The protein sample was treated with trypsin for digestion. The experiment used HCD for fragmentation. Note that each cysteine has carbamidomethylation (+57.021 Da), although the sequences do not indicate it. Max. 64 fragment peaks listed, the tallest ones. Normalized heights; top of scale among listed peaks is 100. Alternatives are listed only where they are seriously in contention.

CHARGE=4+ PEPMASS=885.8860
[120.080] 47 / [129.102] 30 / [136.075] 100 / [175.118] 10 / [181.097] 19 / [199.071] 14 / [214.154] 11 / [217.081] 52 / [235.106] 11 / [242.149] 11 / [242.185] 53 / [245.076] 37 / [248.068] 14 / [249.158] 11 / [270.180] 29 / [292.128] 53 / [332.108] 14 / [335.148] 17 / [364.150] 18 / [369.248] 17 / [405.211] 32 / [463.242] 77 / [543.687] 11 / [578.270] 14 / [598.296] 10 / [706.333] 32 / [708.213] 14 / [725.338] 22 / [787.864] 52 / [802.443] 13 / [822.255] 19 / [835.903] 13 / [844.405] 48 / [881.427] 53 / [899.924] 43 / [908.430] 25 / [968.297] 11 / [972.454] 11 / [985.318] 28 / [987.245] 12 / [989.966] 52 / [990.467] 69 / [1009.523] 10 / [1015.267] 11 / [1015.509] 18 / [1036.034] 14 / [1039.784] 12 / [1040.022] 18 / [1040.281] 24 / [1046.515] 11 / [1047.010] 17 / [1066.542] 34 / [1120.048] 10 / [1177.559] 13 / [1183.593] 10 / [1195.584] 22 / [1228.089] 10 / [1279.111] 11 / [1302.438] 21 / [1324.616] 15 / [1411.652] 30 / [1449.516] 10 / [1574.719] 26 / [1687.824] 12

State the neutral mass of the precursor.
The expression (m/z − 1.00728) × 4 evaluates to 3539.515 Da.

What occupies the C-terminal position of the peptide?
Lysine (K)

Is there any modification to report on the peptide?
Yes, it carries deamidation on N1.

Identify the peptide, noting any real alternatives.
N(deam)ESCSENYTTDFIYQLYSEEGKGVFDCRK
Estimated probability: 0.99

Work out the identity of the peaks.
| m/z | ion |
|---|---|
| 120.080 | F immonium |
| 129.102 | y1-H2O |
| 136.075 | Y immonium |
| 214.154 | QL-CO internal |
| 217.081 | a2 |
| 242.149 | QL internal |
| 245.076 | b2 |
| 248.068 | SC internal |
| 292.128 | YQ internal |
| 332.108 | b3 |
| 364.150 | TDF internal |
| 405.211 | IYQ internal |
| 463.242 | y3 |
| 578.270 | y4 |
| 598.296 | y10 2+ |
| 706.333 | y12 2+ |
| 708.213 | b6 |
| 725.338 | y5 |
| 787.864 | y13 2+ |
| 822.255 | b7 |
| 844.405 | y14 2+ |
| 881.427 | y7 |
| 899.924 | y15-NH3 2+ |
| 908.430 | y15 2+ |
| 968.297 | b8-NH3 |
| 985.318 | b8 |
| 989.966 | y16 2+ |
| 990.467 | y16 2+ isotope |
| 1009.523 | y8 |
| 1046.515 | y17 2+ |
| 1047.010 | y17 2+ isotope |
| 1066.542 | y9 |
| 1120.048 | y18 2+ |
| 1177.559 | y19 2+ |
| 1195.584 | y10 |
| 1228.089 | y20 2+ |
| 1302.438 | b11 |
| 1324.616 | y11 |
| 1411.652 | y12 |
| 1449.516 | b12 |
| 1574.719 | y13 |

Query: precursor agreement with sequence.
Calc. m/z 885.8856, error +0.4 ppm.